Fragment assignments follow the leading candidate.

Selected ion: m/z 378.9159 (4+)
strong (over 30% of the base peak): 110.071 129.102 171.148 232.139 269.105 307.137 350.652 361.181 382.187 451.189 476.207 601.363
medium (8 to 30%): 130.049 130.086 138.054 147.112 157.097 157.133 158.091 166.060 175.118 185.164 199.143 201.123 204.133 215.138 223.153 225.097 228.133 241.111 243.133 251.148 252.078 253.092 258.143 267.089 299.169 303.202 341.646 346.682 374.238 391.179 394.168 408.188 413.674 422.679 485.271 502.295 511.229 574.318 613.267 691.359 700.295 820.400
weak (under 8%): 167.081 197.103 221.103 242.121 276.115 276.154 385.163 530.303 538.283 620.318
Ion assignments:
mz,ion
175.118,y(1) +R
232.139,y(2) +G
361.181,y(3) +E
476.207,y(4) +D
613.267,y(5) +H
307.137,y(5)^2
700.295,y(6) +S
350.652,y(6)^2
394.168,y(7)^2 +S
422.679,y(8)^2 +G
451.189,y(9)^2 +G
269.105,b(2) +MH
382.187,b(3) +L
511.229,b(4) +E
158.091,y(1)-NH3
341.646,y(6)-H2O^2
385.163,y(7)-H2O^2
413.674,y(8)-H2O^2
241.111,a(2)
197.103,int SH-CO
215.138,int LE-CO
223.153,int HL-CO
225.097,int SH
243.133,int LE
251.148,int HL
253.092,int HD
110.071,imm H
Best hit: MHLETGGSSHDEGR, probability 0.99
PTMs: none
Theoretical neutral mass: 1511.6423 Da
Mass error: -5.2 ppm
Share of listed intensity explained: 55%
Bonds covered: 12 of 13
Protein: Uncharacterized protein (NITMOv2_1768, A0A0K2GB67)
Species: Nitrospira moscoviensis
Neutral mass: 1511.634 Da
Residues the ladder does not order: M1-H2
Probably co-isolated: VVIEATKDEK, 3+, precursor 377.88. Ions: y(1) 147.112, b(2) 199.143, y(2) 276.154, y(3) 391.179, y(5) 620.318, y(6) 691.359, y(7) 820.400

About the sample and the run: Species: Nitrospira moscoviensis. The sample: run type: fraction series; strain: M-1; genome: NZ_CP011801.1; material: cells; medium: NOB mineral salts medium with nitrite; setting: membrane bioreactor, steady state; extract: soluble protein fraction, high pH reversed-phase fractionated; fraction: high pH fraction 1. The protein sample was treated with trypsin for digestion. What were the spectra measured on? Q Exactive.